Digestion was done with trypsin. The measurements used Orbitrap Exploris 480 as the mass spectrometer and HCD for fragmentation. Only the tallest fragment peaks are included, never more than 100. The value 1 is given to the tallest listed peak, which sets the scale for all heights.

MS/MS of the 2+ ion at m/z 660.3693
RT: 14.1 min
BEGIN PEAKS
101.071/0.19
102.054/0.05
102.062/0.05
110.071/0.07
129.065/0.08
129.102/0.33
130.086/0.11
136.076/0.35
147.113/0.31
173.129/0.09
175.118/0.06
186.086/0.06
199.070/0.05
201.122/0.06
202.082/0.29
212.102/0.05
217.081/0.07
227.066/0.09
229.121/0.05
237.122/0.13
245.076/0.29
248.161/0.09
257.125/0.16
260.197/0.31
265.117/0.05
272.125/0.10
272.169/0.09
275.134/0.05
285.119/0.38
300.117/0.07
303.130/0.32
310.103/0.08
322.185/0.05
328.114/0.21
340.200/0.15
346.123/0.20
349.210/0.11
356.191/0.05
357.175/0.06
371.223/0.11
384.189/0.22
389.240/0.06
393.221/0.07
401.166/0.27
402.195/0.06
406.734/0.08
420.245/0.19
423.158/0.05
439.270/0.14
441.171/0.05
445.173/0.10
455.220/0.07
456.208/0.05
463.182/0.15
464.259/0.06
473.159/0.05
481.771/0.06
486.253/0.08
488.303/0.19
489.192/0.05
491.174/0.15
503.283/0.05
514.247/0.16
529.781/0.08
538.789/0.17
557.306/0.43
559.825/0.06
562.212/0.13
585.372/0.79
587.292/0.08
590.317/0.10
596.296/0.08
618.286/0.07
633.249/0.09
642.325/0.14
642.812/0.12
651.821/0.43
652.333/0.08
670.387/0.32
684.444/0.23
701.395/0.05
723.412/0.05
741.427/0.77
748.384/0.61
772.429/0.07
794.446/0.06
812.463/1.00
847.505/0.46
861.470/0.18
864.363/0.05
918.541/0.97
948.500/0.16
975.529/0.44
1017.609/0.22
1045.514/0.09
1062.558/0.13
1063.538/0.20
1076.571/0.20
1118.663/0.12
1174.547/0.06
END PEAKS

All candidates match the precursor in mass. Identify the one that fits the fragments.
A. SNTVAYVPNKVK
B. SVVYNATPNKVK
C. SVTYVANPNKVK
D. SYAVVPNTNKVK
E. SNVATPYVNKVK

Choose A, SNTVAYVPNKVK. Matching the b and y ions to the spectrum gives 10 for A, 2 for B, 2 for C, 1 for D and 5 for E.

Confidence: 99%
Peaks accounted for:
- 129.102: y1-18
- 130.086: y1-17
- 136.076: Y immonium
- 147.113: y1
- 202.082: b2
- 275.134: a3
- 285.119: b3-18
- 303.130: b3
- 340.200: int PNK
- 384.189: b4-18
- 402.195: b4
- 439.270: int VPNK
- 455.220: b5-18
- 456.208: b5-17
- 585.372: y5
- 618.286: b6-18
- 684.444: y6
- 847.505: y7
- 918.541: y8
- 1017.609: y9
- 1118.663: y10